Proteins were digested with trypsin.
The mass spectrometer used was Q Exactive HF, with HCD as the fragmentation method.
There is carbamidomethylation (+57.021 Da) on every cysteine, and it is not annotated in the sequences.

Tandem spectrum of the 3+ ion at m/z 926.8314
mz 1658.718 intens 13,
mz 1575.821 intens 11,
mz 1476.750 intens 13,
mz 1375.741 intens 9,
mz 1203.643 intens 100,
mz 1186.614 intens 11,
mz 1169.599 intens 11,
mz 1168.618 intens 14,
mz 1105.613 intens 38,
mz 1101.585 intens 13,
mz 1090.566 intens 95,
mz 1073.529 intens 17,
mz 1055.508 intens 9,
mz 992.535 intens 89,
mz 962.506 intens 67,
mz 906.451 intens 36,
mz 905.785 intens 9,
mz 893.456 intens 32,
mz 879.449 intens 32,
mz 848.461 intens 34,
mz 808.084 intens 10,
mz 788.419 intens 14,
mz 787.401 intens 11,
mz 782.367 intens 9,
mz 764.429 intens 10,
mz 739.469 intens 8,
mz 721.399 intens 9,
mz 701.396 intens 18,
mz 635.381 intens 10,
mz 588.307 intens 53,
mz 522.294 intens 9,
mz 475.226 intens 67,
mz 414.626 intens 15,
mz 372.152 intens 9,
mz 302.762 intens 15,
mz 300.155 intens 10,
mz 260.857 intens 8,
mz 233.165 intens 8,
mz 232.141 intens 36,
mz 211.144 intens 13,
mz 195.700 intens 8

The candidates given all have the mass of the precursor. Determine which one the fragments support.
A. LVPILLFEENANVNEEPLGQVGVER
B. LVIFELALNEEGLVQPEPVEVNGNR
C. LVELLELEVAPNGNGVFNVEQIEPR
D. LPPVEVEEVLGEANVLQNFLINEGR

D. Compare the matched b and y ions: 0 for A, 1 for B, 0 for C and 17 for D.

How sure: near certain
Assigned peaks:
* 211.14 = b2
* 232.14 = y2
* 300.16 = internal-LGE
* 372.15 = internal-GEAN
* 475.23 = y4
* 522.29 = internal-PPVEV
* 588.31 = y5
* 635.38 = b6
* 701.40 = y6
* 764.43 = b7
* 848.46 = y7
* 893.46 = b8
* 962.51 = y8
* 992.54 = b9
* 1073.53 = y9-NH3
* 1090.57 = y9
* 1105.61 = b10
* 1186.61 = y21^2
* 1203.64 = y10
* 1476.75 = b14
* 1575.82 = b15